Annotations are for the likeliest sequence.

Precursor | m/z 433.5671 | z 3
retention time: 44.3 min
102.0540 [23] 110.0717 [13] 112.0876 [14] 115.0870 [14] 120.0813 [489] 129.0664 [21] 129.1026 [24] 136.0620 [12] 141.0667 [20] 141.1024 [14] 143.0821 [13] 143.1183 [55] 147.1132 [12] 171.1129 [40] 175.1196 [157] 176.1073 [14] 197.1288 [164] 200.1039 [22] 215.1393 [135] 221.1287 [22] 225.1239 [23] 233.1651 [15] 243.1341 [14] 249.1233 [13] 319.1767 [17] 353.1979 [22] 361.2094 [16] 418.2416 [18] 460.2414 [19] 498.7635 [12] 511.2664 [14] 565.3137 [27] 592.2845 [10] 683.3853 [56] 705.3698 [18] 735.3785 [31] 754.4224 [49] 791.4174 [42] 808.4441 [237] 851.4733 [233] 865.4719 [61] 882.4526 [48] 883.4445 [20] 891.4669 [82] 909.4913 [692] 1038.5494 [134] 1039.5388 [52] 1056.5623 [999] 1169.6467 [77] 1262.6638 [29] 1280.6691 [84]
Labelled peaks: 175.1196 -> y1 +R, 418.2416 -> y3 +KD, 565.3137 -> y4 +F, 361.2094 -> y5^2 +R, 808.4441 -> y6 +S, 909.4913 -> y7 +T, 1056.5623 -> y8 +F, 1169.6467 -> y9 +L, 243.1341 -> b2 +EL, 791.4174 -> y6-NH3, 1038.5494 -> y8-H2O, 1039.5388 -> y8-NH3, 225.1239 -> b2-H2O, 102.0540 -> a1, 215.1393 -> a2, 221.1287 -> internal FT-CO, 249.1233 -> internal FT, 112.0876 -> imm R-NH3, 120.0813 -> imm F
Peptide matches:
* ELFTSRFKDR: 0.99
Mods: none; Formula: C58H91N17O17; Theoretical neutral mass: 1297.6779 Da; Intensity explained: 72%; Bonds covered: 8 of 9; Order not fixed by the main ion series: K8-D9

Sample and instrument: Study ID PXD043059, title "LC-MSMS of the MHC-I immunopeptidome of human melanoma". The sample was sourced from Homo sapiens. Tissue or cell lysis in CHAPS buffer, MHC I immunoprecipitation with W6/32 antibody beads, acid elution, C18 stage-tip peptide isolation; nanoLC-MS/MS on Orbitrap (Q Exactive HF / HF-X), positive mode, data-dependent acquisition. The sample: extract: MHC class I immunoprecipitated peptides. Protease treatment was omitted before the peptides were measured.